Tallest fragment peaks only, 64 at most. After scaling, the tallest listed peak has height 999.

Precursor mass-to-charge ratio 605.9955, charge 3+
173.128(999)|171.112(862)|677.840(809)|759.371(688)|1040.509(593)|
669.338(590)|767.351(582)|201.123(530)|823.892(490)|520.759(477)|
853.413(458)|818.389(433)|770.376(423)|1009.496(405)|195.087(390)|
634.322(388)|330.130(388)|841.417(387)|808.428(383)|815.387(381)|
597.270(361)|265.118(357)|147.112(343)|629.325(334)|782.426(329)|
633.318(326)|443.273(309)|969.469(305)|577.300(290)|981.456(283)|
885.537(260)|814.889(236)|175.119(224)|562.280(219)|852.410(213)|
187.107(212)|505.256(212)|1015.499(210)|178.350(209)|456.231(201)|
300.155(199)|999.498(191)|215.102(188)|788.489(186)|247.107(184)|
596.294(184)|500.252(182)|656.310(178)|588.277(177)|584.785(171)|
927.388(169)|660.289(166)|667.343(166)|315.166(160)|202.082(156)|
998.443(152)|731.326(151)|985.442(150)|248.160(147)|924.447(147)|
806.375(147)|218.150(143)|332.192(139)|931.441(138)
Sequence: TVVDKSDDAPAETVLKK
Reliability: very likely, 90%
Mods: none
Monoisotopic mass: 1814.9626 Da
Precursor error: +1.2 ppm
Explained intensity: 17%
Measured neutral mass: 1814.965 Da
Order not shown by the fragments: T1-V2, V3-A9, A11-K16
Matched peaks: 147.112 [y1+]; 173.128 [a2+]; 201.123 [b2+]; 443.273 [y8++]; 656.310 [b13-H2O++]; 788.489 [y7+]; 808.428 [y15++]; 885.537 [y8+]; 931.441 [b9+]

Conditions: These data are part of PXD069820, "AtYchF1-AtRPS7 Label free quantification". Species of origin: Arabidopsis thaliana. Sample details: material: whole seedlings; time: 11 days old. The digestion used trypsin. Mass spectrometer Orbitrap Fusion Lumos, fragmentation HCD.